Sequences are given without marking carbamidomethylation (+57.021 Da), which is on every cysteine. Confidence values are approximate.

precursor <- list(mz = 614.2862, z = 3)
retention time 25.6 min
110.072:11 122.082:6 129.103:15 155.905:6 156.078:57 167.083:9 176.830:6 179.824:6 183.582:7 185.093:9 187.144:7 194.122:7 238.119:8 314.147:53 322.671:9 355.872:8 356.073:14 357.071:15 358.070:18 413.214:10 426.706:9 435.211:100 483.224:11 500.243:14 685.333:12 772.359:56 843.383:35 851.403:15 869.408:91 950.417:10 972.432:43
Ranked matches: {"LKDDQDGAEPSANSVSAH": "90%"}
Formula: C74H117N23O32
Calculated mass: 1839.8235 Da
Species: Homo sapiens
Precursor neutral mass: 1839.837 Da
Fragment ions: 110.072 (immonium H); 156.078 (y(1)); 167.083 (int. PS-H2O); 185.093 (int. PS); 314.147 (y(3)); 413.214 (y(4)); 435.211 (y(9)++); 500.243 (y(5)); 685.333 (y(7)); 772.359 (b(7)); 843.383 (b(8)); 851.403 (y(9)-H2O); 869.408 (y(9)); 972.432 (b(9))

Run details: The material is from Homo sapiens. Fragmentation type: HCD.